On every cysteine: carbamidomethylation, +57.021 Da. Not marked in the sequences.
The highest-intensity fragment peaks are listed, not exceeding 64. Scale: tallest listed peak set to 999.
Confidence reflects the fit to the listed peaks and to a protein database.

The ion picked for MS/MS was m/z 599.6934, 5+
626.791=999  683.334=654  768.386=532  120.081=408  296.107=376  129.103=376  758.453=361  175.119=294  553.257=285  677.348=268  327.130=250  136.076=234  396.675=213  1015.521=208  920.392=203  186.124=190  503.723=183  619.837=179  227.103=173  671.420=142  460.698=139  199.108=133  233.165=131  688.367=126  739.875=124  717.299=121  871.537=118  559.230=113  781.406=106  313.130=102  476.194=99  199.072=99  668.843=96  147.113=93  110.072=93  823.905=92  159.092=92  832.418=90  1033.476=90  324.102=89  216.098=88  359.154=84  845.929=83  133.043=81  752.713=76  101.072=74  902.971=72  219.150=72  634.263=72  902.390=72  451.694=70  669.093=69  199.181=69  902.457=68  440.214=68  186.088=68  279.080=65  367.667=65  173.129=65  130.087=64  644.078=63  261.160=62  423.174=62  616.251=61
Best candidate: CYVMGKPEPEIEWHWEGRPLLPDR
How sure: 90%
Modifications: only the fixed ones; Formula: C136H200N36O37S2; Mass error: -0.3 ppm; Intensity explained: 23%; Protein's organism: Homo sapiens; Measured neutral mass: 2993.431 Da; Residues the ladder does not order: C1-Y2, M4-K6, P7-E8, P9-I11, W15-D23
Annotation:
626.791=999(n/a)  683.334=654(n/a)  768.386=532(n/a)  120.081=408(n/a)  296.107=376(a2)  129.103=376(n/a)  758.453=361(n/a)  175.119=294(y1)  553.257=285(n/a)  677.348=268(y16(3+))  327.130=250(n/a)  136.076=234(immonium Y)  396.675=213(n/a)  1015.521=208(y16(2+))  920.392=203(n/a)  186.124=190(n/a)  503.723=183(n/a)  619.837=179(y10(2+))  227.103=173(n/a)  671.420=142(n/a)  460.698=139(n/a)  199.108=133(n/a)  233.165=131(n/a)  688.367=126(y11(2+))  739.875=124(n/a)  717.299=121(n/a)  871.537=118(n/a)  559.230=113(n/a)  781.406=106(y12(2+))  313.130=102(n/a)  476.194=99(n/a)  199.072=99(n/a)  668.843=96(n/a)  147.113=93(n/a)  110.072=93(immonium H)  823.905=92(n/a)  159.092=92(immonium W)  832.418=90(n/a)  1033.476=90(n/a)  324.102=89(b2)  216.098=88(n/a)  359.154=84(n/a)  845.929=83(y13(2+))  133.043=81(a1)  752.713=76(y18(3+))  101.072=74(n/a)  902.971=72(n/a)  219.150=72(n/a)  634.263=72(n/a)  902.390=72(n/a)  451.694=70(n/a)  669.093=69(n/a)  199.181=69(n/a)  902.457=68(n/a)  440.214=68(n/a)  186.088=68(n/a)  279.080=65(n/a)  367.667=65(n/a)  173.129=65(n/a)  130.087=64(n/a)  644.078=63(n/a)  261.160=62(n/a)  423.174=62(b3)  616.251=61(n/a)

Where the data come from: Organism of origin: Homo sapiens. Sample details: material: bladder tissue; method: LC-MS/MS, Q Exactive HF. The proteins underwent trypsin digestion. Fragment ions were generated by HCD.